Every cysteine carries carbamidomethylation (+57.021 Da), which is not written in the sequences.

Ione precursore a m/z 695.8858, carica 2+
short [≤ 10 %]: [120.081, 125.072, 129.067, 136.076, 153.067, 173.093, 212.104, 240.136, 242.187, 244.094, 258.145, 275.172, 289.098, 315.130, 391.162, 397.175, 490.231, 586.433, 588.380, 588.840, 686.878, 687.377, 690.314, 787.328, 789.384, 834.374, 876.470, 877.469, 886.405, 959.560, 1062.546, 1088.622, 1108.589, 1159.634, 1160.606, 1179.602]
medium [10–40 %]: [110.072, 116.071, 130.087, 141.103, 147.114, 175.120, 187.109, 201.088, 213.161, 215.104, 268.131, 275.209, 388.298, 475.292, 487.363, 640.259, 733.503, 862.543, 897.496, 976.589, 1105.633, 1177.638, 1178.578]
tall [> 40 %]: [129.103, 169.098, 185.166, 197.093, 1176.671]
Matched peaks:
116.07 → a(1)
120.08 → immonium F
129.10 → y(1)-H2O
130.09 → y(1)-NH3
147.11 → y(1)
173.09 → AE-CO internal
185.17 → VL-CO internal
187.11 → a(2)
197.09 → b(2)-H2O
201.09 → AE internal
213.16 → VL internal
215.10 → b(2)
242.19 → LK internal
244.09 → EN internal
258.15 → a(3)
268.13 → b(3)-H2O
275.21 → y(2)
315.13 → AEN internal
388.30 → y(3)
391.16 → NEF internal
397.18 → b(4)-H2O
487.36 → y(4)
490.23 → NEFV internal
586.43 → y(5)
588.84 → y(10)²⁺
640.26 → b(6)-H2O
686.88 → precursor-H2O²⁺
687.38 → precursor-NH3²⁺
733.50 → y(6)
787.33 → b(7)-H2O
862.54 → y(7)
886.41 → b(8)-H2O
959.56 → y(8)-NH3
976.59 → y(8)
1105.63 → y(9)
1159.63 → y(10)-NH3
1176.67 → y(10)
Assignment: (ac)-TAAENEFVVLKK
Match confidence: toss-up, 60%
Also possible: none in contention
Neutral mass: 1389.757 Da

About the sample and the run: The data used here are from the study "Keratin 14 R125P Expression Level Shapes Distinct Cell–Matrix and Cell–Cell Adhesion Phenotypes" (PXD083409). Species of origin: Homo sapiens. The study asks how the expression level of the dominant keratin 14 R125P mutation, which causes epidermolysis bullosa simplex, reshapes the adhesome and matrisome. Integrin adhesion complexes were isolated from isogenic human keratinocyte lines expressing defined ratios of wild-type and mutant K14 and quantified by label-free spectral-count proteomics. The sample: material: integrin adhesion complexes from keratinocytes; time: 72 h culture; extract: DTBP-crosslinked integrin adhesion complex isolation, in-gel trypsin digestion. The sample was digested using trypsin. Acquired on Q Exactive HF.